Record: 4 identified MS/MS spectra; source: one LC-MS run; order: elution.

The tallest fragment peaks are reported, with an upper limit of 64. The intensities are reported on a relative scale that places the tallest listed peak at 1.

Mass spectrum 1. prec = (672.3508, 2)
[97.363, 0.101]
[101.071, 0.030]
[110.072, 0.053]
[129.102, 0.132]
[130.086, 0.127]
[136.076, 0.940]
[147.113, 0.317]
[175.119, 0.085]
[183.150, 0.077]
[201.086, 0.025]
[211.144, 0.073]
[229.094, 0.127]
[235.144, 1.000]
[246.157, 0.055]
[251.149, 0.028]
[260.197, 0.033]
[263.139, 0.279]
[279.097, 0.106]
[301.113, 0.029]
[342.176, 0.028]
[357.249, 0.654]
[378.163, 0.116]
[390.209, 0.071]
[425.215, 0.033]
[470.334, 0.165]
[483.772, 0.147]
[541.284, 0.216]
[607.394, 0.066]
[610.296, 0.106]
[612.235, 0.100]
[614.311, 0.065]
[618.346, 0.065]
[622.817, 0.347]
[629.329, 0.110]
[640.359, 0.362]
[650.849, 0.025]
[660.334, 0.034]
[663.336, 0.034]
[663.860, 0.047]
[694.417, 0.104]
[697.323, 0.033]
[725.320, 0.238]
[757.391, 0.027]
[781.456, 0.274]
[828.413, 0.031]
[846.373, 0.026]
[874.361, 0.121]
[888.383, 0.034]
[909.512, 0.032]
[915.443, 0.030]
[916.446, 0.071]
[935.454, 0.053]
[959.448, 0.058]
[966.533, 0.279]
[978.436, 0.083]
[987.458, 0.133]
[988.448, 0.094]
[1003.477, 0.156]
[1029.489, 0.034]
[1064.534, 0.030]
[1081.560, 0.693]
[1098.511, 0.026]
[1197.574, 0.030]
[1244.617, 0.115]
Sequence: VYDGQSSHLPIK (prob. 0.99)
Mass error: -0.8 ppm | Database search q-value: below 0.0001 | Protein's organism: Paracoccus denitrificans
What each peak is:
[97.363, 0.101] "?"
[101.071, 0.030] "imm. Q"
[110.072, 0.053] "imm. H"
[129.102, 0.132] "y1-H2O"
[130.086, 0.127] "y1-NH3"
[136.076, 0.940] "imm. Y"
[147.113, 0.317] "y1"
[175.119, 0.085] "?"
[183.150, 0.077] "internal LP-CO"
[201.086, 0.025] "?"
[211.144, 0.073] "internal LP"
[229.094, 0.127] "?"
[235.144, 1.000] "a2"
[246.157, 0.055] "?"
[251.149, 0.028] "internal HL"
[260.197, 0.033] "y2"
[263.139, 0.279] "b2"
[279.097, 0.106] "internal YD"
[301.113, 0.029] "internal DGQ"
[342.176, 0.028] "?"
[357.249, 0.654] "y3"
[378.163, 0.116] "b3"
[390.209, 0.071] "?"
[425.215, 0.033] "internal SSHL"
[470.334, 0.165] "y4"
[483.772, 0.147] "y9²⁺"
[541.284, 0.216] "y10²⁺"
[607.394, 0.066] "y5"
[610.296, 0.106] "?"
[612.235, 0.100] "?"
[614.311, 0.065] "y11-NH3²⁺"
[618.346, 0.065] "?"
[622.817, 0.347] "y11²⁺"
[629.329, 0.110] "?"
[640.359, 0.362] "?"
[650.849, 0.025] "?"
[660.334, 0.034] "?"
[663.336, 0.034] "parent-H2O²⁺"
[663.860, 0.047] "?"
[694.417, 0.104] "y6"
[697.323, 0.033] "?"
[725.320, 0.238] "?"
[757.391, 0.027] "?"
[781.456, 0.274] "y7"
[828.413, 0.031] "?"
[846.373, 0.026] "a8"
[874.361, 0.121] "b8"
[888.383, 0.034] "?"
[909.512, 0.032] "y8"
[915.443, 0.030] "?"
[916.446, 0.071] "?"
[935.454, 0.053] "?"
[959.448, 0.058] "?"
[966.533, 0.279] "y9"
[978.436, 0.083] "?"
[987.458, 0.133] "b9"
[988.448, 0.094] "?"
[1003.477, 0.156] "?"
[1029.489, 0.034] "?"
[1064.534, 0.030] "y10-NH3"
[1081.560, 0.693] "y10"
[1098.511, 0.026] "?"
[1197.574, 0.030] "b11"
[1244.617, 0.115] "y11"
Likely interfering peptide: NNLSQQVEADAR, charge 2, m/z 672.83; its peaks: y1 175.119, b2 229.094, y2 246.157, b3 342.176, y6 660.334, y8 916.446, y9 1003.477

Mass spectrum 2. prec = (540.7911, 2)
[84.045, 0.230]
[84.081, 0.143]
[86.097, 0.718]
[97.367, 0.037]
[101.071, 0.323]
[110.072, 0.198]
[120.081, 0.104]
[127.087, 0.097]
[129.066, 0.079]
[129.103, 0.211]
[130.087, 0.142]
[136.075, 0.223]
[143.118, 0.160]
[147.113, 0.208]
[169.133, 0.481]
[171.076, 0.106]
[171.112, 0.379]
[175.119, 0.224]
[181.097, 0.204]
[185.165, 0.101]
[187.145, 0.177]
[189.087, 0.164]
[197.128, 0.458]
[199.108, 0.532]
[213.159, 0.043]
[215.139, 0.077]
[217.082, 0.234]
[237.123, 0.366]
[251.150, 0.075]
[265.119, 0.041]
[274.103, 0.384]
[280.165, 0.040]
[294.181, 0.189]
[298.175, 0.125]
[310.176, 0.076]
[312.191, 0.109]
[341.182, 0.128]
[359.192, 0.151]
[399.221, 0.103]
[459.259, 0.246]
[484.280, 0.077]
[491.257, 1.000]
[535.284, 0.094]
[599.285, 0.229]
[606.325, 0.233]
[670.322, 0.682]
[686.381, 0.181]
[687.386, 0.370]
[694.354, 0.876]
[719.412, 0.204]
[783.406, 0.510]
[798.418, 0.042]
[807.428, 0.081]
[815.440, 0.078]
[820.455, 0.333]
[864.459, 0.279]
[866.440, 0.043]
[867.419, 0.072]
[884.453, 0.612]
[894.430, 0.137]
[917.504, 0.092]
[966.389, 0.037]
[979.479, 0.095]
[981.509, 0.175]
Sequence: VPTIAAM[Oxidation]AYK (prob. 0.99)
Mass error: -0.8 ppm | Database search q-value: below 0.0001 | Protein's organism: Paracoccus denitrificans
What each peak is:
[84.045, 0.230] "?"
[84.081, 0.143] "imm. K-NH3"
[86.097, 0.718] "imm. L/I"
[97.367, 0.037] "?"
[101.071, 0.323] "?"
[110.072, 0.198] "?"
[120.081, 0.104] "?"
[127.087, 0.097] "?"
[129.066, 0.079] "?"
[129.103, 0.211] "y1-H2O"
[130.087, 0.142] "y1-NH3"
[136.075, 0.223] "imm. Y"
[143.118, 0.160] "?"
[147.113, 0.208] "y1"
[169.133, 0.481] "a2"
[171.076, 0.106] "?"
[171.112, 0.379] "?"
[175.119, 0.224] "?"
[181.097, 0.204] "?"
[185.165, 0.101] "?"
[187.145, 0.177] "?"
[189.087, 0.164] "?"
[197.128, 0.458] "b2"
[199.108, 0.532] "?"
[213.159, 0.043] "?"
[215.139, 0.077] "?"
[217.082, 0.234] "?"
[237.123, 0.366] "?"
[251.150, 0.075] "?"
[265.119, 0.041] "?"
[274.103, 0.384] "?"
[280.165, 0.040] "b3-H2O"
[294.181, 0.189] "internal PTI-H2O"
[298.175, 0.125] "b3"
[310.176, 0.076] "y2"
[312.191, 0.109] "internal PTI"
[341.182, 0.128] "?"
[359.192, 0.151] "?"
[399.221, 0.103] "?"
[459.259, 0.246] "y9-CH4SO²⁺"
[484.280, 0.077] "?"
[491.257, 1.000] "y9²⁺"
[535.284, 0.094] "y5-CH4SO"
[599.285, 0.229] "y5"
[606.325, 0.233] "y6-CH4SO"
[670.322, 0.682] "y6"
[686.381, 0.181] "?"
[687.386, 0.370] "?"
[694.354, 0.876] "?"
[719.412, 0.204] "y7-CH4SO"
[783.406, 0.510] "y7"
[798.418, 0.042] "?"
[807.428, 0.081] "?"
[815.440, 0.078] "?"
[820.455, 0.333] "y8-CH4SO"
[864.459, 0.279] "?"
[866.440, 0.043] "y8-H2O"
[867.419, 0.072] "y8-NH3"
[884.453, 0.612] "y8"
[894.430, 0.137] "?"
[917.504, 0.092] "y9-CH4SO"
[966.389, 0.037] "?"
[979.479, 0.095] "?"
[981.509, 0.175] "y9"

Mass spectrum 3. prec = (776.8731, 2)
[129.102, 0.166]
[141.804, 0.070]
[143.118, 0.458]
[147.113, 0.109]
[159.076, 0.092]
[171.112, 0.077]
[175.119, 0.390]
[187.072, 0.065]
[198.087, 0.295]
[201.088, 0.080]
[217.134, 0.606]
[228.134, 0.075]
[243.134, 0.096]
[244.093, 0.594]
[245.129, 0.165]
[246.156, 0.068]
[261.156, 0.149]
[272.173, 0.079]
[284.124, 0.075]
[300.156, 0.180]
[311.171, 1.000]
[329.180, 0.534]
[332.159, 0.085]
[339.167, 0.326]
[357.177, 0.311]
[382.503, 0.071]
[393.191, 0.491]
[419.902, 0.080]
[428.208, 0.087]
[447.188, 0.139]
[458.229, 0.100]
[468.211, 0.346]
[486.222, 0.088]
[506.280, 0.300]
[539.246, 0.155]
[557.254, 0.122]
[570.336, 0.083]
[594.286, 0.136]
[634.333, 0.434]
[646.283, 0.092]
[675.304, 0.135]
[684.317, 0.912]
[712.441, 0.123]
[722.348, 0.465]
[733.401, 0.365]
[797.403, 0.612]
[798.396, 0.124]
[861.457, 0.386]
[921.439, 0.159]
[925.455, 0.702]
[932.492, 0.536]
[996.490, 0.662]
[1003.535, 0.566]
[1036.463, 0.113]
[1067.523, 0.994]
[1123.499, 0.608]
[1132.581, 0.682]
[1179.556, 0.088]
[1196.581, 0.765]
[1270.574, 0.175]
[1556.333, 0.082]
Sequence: EGGIEAAQYQIAM[Oxidation]R (prob. 0.99)
Mass error: -2.2 ppm | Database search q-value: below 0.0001 | Protein's organism: Paracoccus denitrificans
What each peak is:
[129.102, 0.166] "?"
[141.804, 0.070] "?"
[143.118, 0.458] "internal GI-CO"
[147.113, 0.109] "?"
[159.076, 0.092] "a2"
[171.112, 0.077] "internal GI"
[175.119, 0.390] "y1"
[187.072, 0.065] "b2"
[198.087, 0.295] "?"
[201.088, 0.080] "internal EA"
[217.134, 0.606] "?"
[228.134, 0.075] "internal GGI"
[243.134, 0.096] "internal IE"
[244.093, 0.594] "b3"
[245.129, 0.165] "?"
[246.156, 0.068] "?"
[261.156, 0.149] "?"
[272.173, 0.079] "?"
[284.124, 0.075] "?"
[300.156, 0.180] "internal GIE"
[311.171, 1.000] "?"
[329.180, 0.534] "a4"
[332.159, 0.085] "?"
[339.167, 0.326] "b4-H2O"
[357.177, 0.311] "b4"
[382.503, 0.071] "?"
[393.191, 0.491] "y3"
[419.902, 0.080] "?"
[428.208, 0.087] "?"
[447.188, 0.139] "?"
[458.229, 0.100] "?"
[468.211, 0.346] "b5-H2O"
[486.222, 0.088] "b5"
[506.280, 0.300] "y4"
[539.246, 0.155] "b6-H2O"
[557.254, 0.122] "b6"
[570.336, 0.083] "y5-CH4SO"
[594.286, 0.136] "?"
[634.333, 0.434] "y5"
[646.283, 0.092] "?"
[675.304, 0.135] "?"
[684.317, 0.912] "?"
[712.441, 0.123] "?"
[722.348, 0.465] "?"
[733.401, 0.365] "y6-CH4SO"
[797.403, 0.612] "y6"
[798.396, 0.124] "?"
[861.457, 0.386] "y7-CH4SO"
[921.439, 0.159] "?"
[925.455, 0.702] "y7"
[932.492, 0.536] "y8-CH4SO"
[996.490, 0.662] "y8"
[1003.535, 0.566] "y9-CH4SO"
[1036.463, 0.113] "?"
[1067.523, 0.994] "y9"
[1123.499, 0.608] "?"
[1132.581, 0.682] "y10-CH4SO"
[1179.556, 0.088] "y10-NH3"
[1196.581, 0.765] "y10"
[1270.574, 0.175] "?"
[1556.333, 0.082] "?"

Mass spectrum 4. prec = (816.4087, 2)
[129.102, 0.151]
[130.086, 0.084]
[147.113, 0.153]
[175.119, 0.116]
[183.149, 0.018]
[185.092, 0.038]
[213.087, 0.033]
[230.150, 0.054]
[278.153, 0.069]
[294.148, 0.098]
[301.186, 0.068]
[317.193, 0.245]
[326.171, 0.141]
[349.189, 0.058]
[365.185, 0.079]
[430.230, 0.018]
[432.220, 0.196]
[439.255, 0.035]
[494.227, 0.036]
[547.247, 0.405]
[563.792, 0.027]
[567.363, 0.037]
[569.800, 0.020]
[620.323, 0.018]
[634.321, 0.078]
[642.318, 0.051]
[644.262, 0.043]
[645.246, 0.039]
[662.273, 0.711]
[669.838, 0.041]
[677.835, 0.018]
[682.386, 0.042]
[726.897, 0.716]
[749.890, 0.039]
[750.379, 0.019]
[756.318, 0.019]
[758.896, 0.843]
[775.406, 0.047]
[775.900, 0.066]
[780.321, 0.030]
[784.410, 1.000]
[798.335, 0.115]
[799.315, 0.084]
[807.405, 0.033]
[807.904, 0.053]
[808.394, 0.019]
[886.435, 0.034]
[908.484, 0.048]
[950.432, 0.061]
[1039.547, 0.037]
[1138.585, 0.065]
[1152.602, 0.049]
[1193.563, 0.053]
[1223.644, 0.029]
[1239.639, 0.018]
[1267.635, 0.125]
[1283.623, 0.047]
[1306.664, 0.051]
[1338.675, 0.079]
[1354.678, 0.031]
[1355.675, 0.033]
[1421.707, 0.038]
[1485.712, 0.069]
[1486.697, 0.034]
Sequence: DPLLSRPEMVEAM[Oxidation]K (prob. 0.99)
Mass error: -1.8 ppm | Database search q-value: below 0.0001 | Protein's organism: Paracoccus denitrificans
What each peak is:
[129.102, 0.151] "y1-H2O"
[130.086, 0.084] "y1-NH3"
[147.113, 0.153] "y1"
[175.119, 0.116] "?"
[183.149, 0.018] "?"
[185.092, 0.038] "a2"
[213.087, 0.033] "b2"
[230.150, 0.054] "y2-CH4SO"
[278.153, 0.069] "?"
[294.148, 0.098] "y2"
[301.186, 0.068] "y3-CH4SO"
[317.193, 0.245] "?"
[326.171, 0.141] "b3"
[349.189, 0.058] "?"
[365.185, 0.079] "y3"
[430.230, 0.018] "y4-CH4SO"
[432.220, 0.196] "?"
[439.255, 0.035] "b4"
[494.227, 0.036] "y4"
[547.247, 0.405] "?"
[563.792, 0.027] "?"
[567.363, 0.037] "internal PLLSR"
[569.800, 0.020] "b10²⁺"
[620.323, 0.018] "?"
[634.321, 0.078] "b11²⁺"
[642.318, 0.051] "?"
[644.262, 0.043] "?"
[645.246, 0.039] "?"
[662.273, 0.711] "?"
[669.838, 0.041] "b12²⁺"
[677.835, 0.018] "?"
[682.386, 0.042] "b6"
[726.897, 0.716] "y13-CH4SO²⁺"
[749.890, 0.039] "y13-H2O²⁺"
[750.379, 0.019] "y13-NH3²⁺"
[756.318, 0.019] "?"
[758.896, 0.843] "y13²⁺"
[775.406, 0.047] "?"
[775.900, 0.066] "?"
[780.321, 0.030] "?"
[784.410, 1.000] "parent-CH4SO²⁺"
[798.335, 0.115] "?"
[799.315, 0.084] "?"
[807.405, 0.033] "parent-H2O²⁺"
[807.904, 0.053] "parent-NH3²⁺"
[808.394, 0.019] "?"
[886.435, 0.034] "y8-CH4SO"
[908.484, 0.048] "b8"
[950.432, 0.061] "y8"
[1039.547, 0.037] "?"
[1138.585, 0.065] "b10"
[1152.602, 0.049] "?"
[1193.563, 0.053] "y10"
[1223.644, 0.029] "?"
[1239.639, 0.018] "a11"
[1267.635, 0.125] "b11"
[1283.623, 0.047] "?"
[1306.664, 0.051] "?"
[1338.675, 0.079] "b12"
[1354.678, 0.031] "?"
[1355.675, 0.033] "?"
[1421.707, 0.038] "b13-CH4SO"
[1485.712, 0.069] "b13"
[1486.697, 0.034] "?"

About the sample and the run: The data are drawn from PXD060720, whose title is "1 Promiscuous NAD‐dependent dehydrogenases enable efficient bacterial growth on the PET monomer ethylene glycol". Organism(s): Paracoccus denitrificans SD1. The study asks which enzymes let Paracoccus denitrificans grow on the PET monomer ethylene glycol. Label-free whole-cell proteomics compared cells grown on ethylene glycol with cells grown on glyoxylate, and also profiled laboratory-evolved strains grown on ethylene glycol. Conditions of this sample: material: cells. enzyme=trypsin. Setup: Orbitrap Exploris 480, HCD.